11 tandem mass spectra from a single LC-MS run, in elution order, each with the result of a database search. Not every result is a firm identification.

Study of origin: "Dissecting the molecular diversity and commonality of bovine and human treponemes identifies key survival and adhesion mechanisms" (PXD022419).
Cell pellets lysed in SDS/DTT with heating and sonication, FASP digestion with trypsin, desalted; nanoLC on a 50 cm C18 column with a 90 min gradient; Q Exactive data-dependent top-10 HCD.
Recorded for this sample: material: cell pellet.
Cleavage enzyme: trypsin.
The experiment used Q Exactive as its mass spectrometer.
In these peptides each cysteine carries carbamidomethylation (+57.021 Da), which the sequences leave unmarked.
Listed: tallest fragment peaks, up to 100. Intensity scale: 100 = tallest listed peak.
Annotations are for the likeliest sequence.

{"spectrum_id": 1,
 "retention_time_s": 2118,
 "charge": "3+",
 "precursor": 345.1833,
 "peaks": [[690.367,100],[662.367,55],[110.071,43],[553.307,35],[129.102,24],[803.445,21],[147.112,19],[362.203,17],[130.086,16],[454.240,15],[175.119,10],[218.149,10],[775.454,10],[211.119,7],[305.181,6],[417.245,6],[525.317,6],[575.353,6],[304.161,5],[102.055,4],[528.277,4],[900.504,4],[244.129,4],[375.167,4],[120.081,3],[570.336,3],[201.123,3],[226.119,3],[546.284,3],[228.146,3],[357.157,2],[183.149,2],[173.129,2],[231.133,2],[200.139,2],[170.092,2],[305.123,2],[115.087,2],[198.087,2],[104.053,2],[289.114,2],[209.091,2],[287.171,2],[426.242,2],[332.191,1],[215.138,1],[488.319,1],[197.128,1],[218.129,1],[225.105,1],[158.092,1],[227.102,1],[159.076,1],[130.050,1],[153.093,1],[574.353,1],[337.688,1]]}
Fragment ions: {"y1": 175.119, "y2": 304.161, "y3": 417.245, "y4": 546.284, "b2": 244.129, "b3": 375.167, "y1-NH3": 158.092, "y4-H2O": 528.277, "b2-H2O": 226.119, "b2-NH3": 227.102, "b3-H2O": 357.157, "E immonium": 102.055, "M immonium": 104.053}
Shortlist:
1. DKMIELER: 0.90
PTMs: none
Backbone bonds with an ion: 6 of 7
Probable co-eluting peptide: ARPEVHLPLGSAK, 4+, precursor 344.45. Ions: y1 147.112, y2 218.149, b2 228.146, y3 305.181, y4 362.203, b4 454.240, b5 553.307, b6 690.367, b7 803.445, b8 900.504

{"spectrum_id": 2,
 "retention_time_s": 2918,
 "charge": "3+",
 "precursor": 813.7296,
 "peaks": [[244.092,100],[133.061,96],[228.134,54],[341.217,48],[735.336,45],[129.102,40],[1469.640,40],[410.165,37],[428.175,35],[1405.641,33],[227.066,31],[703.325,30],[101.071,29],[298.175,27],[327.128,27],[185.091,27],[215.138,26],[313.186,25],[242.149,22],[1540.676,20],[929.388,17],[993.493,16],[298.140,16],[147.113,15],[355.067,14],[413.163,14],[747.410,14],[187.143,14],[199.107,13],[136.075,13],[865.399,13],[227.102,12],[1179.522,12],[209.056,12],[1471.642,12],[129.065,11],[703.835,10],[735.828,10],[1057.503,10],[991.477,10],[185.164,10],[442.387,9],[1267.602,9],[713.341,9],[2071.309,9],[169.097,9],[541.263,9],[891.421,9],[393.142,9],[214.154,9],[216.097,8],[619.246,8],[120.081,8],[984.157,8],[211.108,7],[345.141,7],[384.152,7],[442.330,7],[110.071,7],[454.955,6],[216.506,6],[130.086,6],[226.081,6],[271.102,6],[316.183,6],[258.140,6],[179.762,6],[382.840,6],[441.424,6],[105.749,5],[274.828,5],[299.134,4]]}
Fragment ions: {"y1": 147.113, "y8": 929.388, "y9": 1057.503, "y13": 1469.640, "y13 2+": 735.336, "y14": 1540.676, "y16 2+": 891.421, "b2": 244.092, "b3": 345.141, "y1-H2O": 129.102, "y1-NH3": 130.086, "y2-H2O": 258.140, "y8-CH4SO": 865.399, "y9-CH4SO": 993.493, "b2-H2O": 226.081, "b2-NH3": 227.066, "b3-H2O": 327.128, "b4-H2O": 428.175, "b5-H2O": 541.263, "a2": 216.097, "internal APE": 298.140, "internal QLA": 313.186, "internal LVQ": 341.217, "Q immonium": 101.071, "Y immonium": 136.075}
Shortlist:
1. DQTTLVQLAPEADKGTGYM[+15.9949]QEK: 0.90
PTMs: oxidation on M19
Backbone bonds with an ion: 8 of 21

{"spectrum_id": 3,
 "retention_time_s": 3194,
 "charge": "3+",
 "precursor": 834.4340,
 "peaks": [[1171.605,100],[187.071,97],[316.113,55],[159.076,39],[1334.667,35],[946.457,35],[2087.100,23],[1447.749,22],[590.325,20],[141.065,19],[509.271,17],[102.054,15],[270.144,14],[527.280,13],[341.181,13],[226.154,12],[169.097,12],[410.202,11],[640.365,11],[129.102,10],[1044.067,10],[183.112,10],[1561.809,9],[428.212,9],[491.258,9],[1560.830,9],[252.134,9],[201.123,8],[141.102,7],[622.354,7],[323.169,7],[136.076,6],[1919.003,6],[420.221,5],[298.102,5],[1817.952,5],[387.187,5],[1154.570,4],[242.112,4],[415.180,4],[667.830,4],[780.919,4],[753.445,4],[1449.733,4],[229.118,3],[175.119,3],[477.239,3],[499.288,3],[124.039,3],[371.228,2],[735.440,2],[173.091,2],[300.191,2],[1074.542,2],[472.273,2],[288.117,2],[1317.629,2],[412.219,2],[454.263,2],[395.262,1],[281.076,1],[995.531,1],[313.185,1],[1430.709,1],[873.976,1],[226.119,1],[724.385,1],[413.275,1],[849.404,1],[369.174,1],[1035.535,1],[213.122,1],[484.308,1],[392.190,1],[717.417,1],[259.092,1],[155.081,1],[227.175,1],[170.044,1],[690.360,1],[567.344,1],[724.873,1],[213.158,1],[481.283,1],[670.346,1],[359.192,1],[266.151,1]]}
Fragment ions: {"y1": 175.119, "y4": 477.239, "y5": 590.325, "y8": 849.404, "y9": 946.457, "y10": 1074.542, "y11": 1171.605, "y12": 1334.667, "y12 2+": 667.830, "y13": 1447.749, "y13 2+": 724.385, "y14": 1560.830, "y14 2+": 780.919, "y16 2+": 873.976, "y17": 1817.952, "y18": 1919.003, "y19 2+": 995.531, "y20": 2087.100, "y20 2+": 1044.067, "b2": 187.071, "b3": 316.113, "b4": 415.180, "y11-NH3": 1154.570, "y12-NH3": 1317.629, "y13-NH3": 1430.709, "y20-NH3 2+": 1035.535, "b3-H2O": 298.102, "a2": 159.076, "a3": 288.117, "a4": 387.187, "internal PA-CO": 141.102, "internal PG": 155.081, "internal PA": 169.097, "internal AT": 173.091, "internal IS-H2O": 183.112, "internal IS": 201.123, "internal VI": 213.158, "internal PK": 226.154, "internal IL": 227.175, "internal EV": 229.118, "internal PGS": 242.112, "internal PAT-H2O": 252.134, "internal EE": 259.092, "internal PAT": 270.144, "internal SVI": 300.191, "internal PATA": 341.181, "internal TASV": 359.192, "internal ASVI": 371.228, "internal SVIL": 413.275, "internal PATAS": 428.212, "internal PATASV": 527.280, "E immonium": 102.054, "Y immonium": 136.076}
Shortlist:
1. GEEVPATASVILYPKPGSDISTNR: 0.99
PTMs: none
Backbone bonds with an ion: 17 of 23

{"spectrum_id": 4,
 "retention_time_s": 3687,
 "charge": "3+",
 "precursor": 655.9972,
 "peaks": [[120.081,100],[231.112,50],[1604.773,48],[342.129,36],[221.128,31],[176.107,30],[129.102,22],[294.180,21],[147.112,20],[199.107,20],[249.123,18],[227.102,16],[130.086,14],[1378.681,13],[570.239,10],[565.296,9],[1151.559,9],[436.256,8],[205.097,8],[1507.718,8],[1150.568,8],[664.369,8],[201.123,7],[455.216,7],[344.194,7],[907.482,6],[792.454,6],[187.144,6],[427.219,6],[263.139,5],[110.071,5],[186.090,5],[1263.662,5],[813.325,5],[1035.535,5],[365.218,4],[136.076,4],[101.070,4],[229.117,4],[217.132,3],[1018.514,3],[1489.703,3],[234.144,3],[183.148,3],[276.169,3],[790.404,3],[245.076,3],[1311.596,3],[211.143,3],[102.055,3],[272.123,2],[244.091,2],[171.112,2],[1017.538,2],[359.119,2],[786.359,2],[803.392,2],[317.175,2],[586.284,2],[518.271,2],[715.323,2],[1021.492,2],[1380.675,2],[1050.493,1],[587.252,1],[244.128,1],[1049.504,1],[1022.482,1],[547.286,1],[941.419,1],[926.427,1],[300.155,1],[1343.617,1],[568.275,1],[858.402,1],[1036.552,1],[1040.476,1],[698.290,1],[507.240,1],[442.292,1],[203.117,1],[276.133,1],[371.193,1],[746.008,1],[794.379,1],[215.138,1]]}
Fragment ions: {"y1": 147.112, "y2": 294.180, "y3": 365.218, "y4": 436.256, "y5": 565.296, "y6": 664.369, "y7": 792.454, "y8": 907.482, "y9": 1035.535, "y9 2+": 518.271, "y10": 1150.568, "y11": 1263.662, "y12": 1378.681, "y13": 1507.718, "y14": 1604.773, "b2": 249.123, "y1-H2O": 129.102, "y1-NH3": 130.086, "y2-H2O": 276.169, "y5-H2O": 547.286, "y9-H2O": 1017.538, "y9-NH3": 1018.514, "y13-H2O": 1489.703, "y14-NH3 2+": 794.379, "b2-H2O": 231.112, "b3-H2O": 344.194, "a2": 221.128, "internal LP-CO": 183.148, "internal TL-CO": 187.144, "internal PE-CO": 199.107, "internal DI-CO": 201.123, "internal LP": 211.143, "internal TL": 215.138, "internal PE": 227.102, "internal DI": 229.117, "internal DQ": 244.091, "internal DK": 244.128, "internal ED": 245.076, "internal EAA": 272.123, "internal VEA": 300.155, "internal PED": 342.129, "internal DQD": 359.119, "internal VEAA": 371.193, "internal LPED": 455.216, "internal PEDID": 570.239, "Q immonium": 101.070, "E immonium": 102.055, "F immonium": 120.081}
Shortlist:
1. FTLPEDIDQDKVEAAFK: 0.99
PTMs: none
Backbone bonds with an ion: 15 of 16

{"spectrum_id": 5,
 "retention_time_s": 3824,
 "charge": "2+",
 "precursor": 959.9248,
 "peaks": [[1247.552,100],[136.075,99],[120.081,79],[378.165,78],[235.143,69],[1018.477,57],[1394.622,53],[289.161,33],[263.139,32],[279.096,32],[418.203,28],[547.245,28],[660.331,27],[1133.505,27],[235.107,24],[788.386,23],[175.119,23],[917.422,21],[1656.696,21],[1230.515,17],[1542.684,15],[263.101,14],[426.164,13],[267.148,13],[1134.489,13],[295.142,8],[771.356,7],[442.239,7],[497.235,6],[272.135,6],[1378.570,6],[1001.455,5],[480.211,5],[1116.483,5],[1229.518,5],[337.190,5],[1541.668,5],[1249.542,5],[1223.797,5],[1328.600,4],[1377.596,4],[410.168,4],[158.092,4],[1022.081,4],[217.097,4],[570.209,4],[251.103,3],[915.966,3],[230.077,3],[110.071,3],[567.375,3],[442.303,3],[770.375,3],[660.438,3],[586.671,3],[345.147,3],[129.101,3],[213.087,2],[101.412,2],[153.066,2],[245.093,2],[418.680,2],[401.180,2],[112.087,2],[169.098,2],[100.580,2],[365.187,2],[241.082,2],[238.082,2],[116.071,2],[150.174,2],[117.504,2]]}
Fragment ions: {"y1": 175.119, "y2": 289.161, "y3": 418.203, "y4": 547.245, "y5": 660.331, "y6": 788.386, "y7": 917.422, "y8": 1018.477, "y9": 1133.505, "y10": 1247.552, "y11": 1394.622, "y12": 1541.668, "y12 2+": 771.356, "y13": 1656.696, "b2": 263.139, "b3": 378.165, "y1-NH3": 158.092, "y2-NH3": 272.135, "y3-NH3": 401.180, "y6-H2O": 770.375, "y8-NH3": 1001.455, "y9-NH3": 1116.483, "y10-NH3": 1230.515, "y11-NH3": 1377.596, "a2": 235.143, "internal ND": 230.077, "internal DF-CO": 235.107, "internal YD-CO": 251.103, "internal DF": 263.101, "internal FF-CO": 267.148, "internal YD": 279.096, "internal FF": 295.142, "internal DFF": 410.168, "internal YDF": 426.164, "R-NH3 immonium": 112.087, "F immonium": 120.081, "Y immonium": 136.075}
Shortlist:
1. VYDFFNDTEQLEENR: 0.99
PTMs: none
Backbone bonds with an ion: 13 of 14

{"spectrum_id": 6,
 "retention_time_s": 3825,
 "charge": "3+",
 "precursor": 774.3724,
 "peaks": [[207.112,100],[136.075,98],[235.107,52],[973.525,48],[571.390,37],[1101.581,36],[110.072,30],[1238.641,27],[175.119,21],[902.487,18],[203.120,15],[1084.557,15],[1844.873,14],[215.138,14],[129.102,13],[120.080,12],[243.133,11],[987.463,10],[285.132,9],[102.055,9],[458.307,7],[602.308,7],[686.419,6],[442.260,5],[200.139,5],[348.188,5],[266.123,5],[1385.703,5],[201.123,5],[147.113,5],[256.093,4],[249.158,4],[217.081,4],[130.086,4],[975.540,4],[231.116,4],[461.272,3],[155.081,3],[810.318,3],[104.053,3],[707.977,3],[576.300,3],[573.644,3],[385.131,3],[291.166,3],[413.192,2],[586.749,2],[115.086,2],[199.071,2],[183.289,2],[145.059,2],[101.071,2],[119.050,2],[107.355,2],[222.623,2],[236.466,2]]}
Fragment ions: {"y1": 175.119, "y4": 458.307, "y5": 571.390, "y6": 686.419, "y8": 902.487, "y9": 973.525, "y10": 1101.581, "y11": 1238.641, "y12": 1385.703, "y17": 1844.873, "y18 2+": 987.463, "b2": 235.107, "b3": 348.188, "y10-NH3": 1084.557, "a2": 207.112, "internal GS": 145.059, "internal SE-H2O": 199.071, "internal LE-CO": 215.138, "internal SE": 217.081, "internal LE": 243.133, "internal HQ": 266.123, "internal FH": 285.132, "internal FHQ": 413.192, "Q immonium": 101.071, "E immonium": 102.055, "H immonium": 110.072, "F immonium": 120.080, "Y immonium": 136.075}
Shortlist:
1. AYLEGSEADFHQASEDLGLIR: 0.99
PTMs: none
Backbone bonds with an ion: 12 of 20

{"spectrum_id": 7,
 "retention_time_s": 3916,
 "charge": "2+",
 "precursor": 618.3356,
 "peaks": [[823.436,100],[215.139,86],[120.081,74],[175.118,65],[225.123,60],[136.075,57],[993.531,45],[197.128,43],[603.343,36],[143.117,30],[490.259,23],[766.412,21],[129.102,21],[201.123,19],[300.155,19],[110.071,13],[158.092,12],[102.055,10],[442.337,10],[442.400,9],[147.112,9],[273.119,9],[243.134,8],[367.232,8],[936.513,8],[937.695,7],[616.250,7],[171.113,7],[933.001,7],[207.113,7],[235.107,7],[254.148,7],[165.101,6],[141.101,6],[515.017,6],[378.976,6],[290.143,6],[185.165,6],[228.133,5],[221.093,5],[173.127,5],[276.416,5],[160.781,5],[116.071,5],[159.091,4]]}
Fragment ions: {"y1": 175.118, "y2": 290.143, "y4": 490.259, "y5": 603.343, "y6": 766.412, "y7": 823.436, "y8": 936.513, "y9": 993.531, "b2": 243.134, "b3": 300.155, "y1-NH3": 158.092, "y2-NH3": 273.119, "b2-H2O": 225.123, "a1": 102.055, "a2": 215.139, "internal LG-CO": 143.117, "internal LG": 171.113, "internal LS-CO": 173.127, "internal LS": 201.123, "internal GY": 221.093, "internal GLG": 228.133, "Y immonium": 136.075}
Shortlist:
1. ELGLGYLSLDR: 0.99
PTMs: none
Backbone bonds with an ion: 8 of 10

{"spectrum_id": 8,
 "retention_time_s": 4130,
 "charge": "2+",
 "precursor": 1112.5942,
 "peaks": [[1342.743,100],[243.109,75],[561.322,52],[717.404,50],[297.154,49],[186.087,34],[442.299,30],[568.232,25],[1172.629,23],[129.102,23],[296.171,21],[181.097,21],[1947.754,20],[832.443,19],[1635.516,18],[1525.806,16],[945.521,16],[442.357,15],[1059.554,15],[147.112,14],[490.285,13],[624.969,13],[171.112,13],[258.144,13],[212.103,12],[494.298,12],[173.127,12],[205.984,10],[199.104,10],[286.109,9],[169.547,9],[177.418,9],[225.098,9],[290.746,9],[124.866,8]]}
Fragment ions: {"y1": 147.112, "y4": 490.285, "y5": 561.322, "y7": 717.404, "y8": 832.443, "y9": 945.521, "y10": 1059.554, "y13": 1342.743, "b2": 186.087, "b3": 243.109, "y1-H2O": 129.102, "y2-H2O": 258.144, "b3-H2O": 225.098, "b6-NH3": 568.232, "internal GL": 171.112, "internal NP": 212.103}
Shortlist:
1. ANGVENPTVGLLNIDGVATIEK: 0.90
PTMs: none
Backbone bonds with an ion: 10 of 21

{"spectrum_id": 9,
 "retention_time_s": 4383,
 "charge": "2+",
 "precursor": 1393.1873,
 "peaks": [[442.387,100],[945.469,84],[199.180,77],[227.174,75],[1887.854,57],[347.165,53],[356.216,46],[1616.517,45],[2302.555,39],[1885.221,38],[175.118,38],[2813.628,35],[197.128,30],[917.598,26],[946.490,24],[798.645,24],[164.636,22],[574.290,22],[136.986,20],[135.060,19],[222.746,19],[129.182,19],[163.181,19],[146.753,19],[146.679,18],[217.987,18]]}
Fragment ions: {"y1": 175.118, "y3": 347.165, "y5": 574.290, "y9": 945.469, "b2": 227.174, "b3": 356.216, "a2": 199.180}
Shortlist:
1. IIELNVTDPDGTFYYVGNTVQVGDR: 0.90
PTMs: none
Backbone bonds with an ion: 6 of 24

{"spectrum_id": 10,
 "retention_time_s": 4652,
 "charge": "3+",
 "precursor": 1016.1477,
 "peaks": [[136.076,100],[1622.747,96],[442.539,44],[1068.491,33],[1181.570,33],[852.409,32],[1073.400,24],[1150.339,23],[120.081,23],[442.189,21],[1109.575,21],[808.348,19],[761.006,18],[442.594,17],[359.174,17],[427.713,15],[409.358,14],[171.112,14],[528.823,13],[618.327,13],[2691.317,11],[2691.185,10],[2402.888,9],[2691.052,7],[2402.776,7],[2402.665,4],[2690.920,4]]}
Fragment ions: {"y5": 618.327, "y7": 852.409, "y9": 1068.491, "y10": 1181.570, "b3": 359.174, "b8": 808.348, "b16": 1622.747, "internal PTNE": 442.189, "F immonium": 120.081, "Y immonium": 136.076}
Shortlist:
1. MINMGGGFPASYVVPTNELSEYASEINR: 0.90
PTMs: none
Backbone bonds with an ion: 7 of 27

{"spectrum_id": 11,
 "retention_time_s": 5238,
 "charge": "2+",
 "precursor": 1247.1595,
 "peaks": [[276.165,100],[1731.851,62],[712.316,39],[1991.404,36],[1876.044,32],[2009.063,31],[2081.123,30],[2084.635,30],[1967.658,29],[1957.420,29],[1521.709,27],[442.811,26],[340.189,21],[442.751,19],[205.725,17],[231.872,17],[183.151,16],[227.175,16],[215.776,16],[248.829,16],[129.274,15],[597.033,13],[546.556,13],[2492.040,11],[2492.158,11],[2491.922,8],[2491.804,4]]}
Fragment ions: {"y2": 276.165, "y6": 712.316, "y15": 1731.851, "b2": 227.175, "internal PLE": 340.189}
Shortlist:
1. ILYGTTLPLPLEIELDSSFDTR: 0.60